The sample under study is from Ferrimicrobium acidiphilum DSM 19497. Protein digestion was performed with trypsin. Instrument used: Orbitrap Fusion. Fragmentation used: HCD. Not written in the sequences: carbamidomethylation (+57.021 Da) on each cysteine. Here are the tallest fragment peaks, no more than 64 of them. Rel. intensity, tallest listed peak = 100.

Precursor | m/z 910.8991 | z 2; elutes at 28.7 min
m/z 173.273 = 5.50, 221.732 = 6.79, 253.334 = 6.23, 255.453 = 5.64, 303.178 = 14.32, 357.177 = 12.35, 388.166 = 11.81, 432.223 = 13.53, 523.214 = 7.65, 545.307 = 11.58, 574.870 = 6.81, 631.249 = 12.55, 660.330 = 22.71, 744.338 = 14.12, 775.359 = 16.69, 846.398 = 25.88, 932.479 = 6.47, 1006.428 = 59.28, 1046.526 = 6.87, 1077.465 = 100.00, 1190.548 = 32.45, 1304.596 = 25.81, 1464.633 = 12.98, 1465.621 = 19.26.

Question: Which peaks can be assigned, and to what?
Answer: y2 +QR at 303.178, y3 +E at 432.223, y4 +I at 545.307, y5 +D at 660.330, y6 +D at 775.359, y7 +A at 846.398, y8 +C at 1006.428, y9 +A at 1077.465, y10 +L at 1190.548, y11 +N at 1304.596, y12 +C at 1464.633, b3 +LDQ at 357.177, b5 +CN at 631.249, b6 +L at 744.338, int(CNL) at 388.166

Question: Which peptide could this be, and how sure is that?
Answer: LDQCNLACADDIEQR [almost certain, 99%]

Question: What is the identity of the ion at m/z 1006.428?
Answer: The ion y8 accounts for m/z 1006.428: the last 8 residues (CADDIEQR), charge 1+.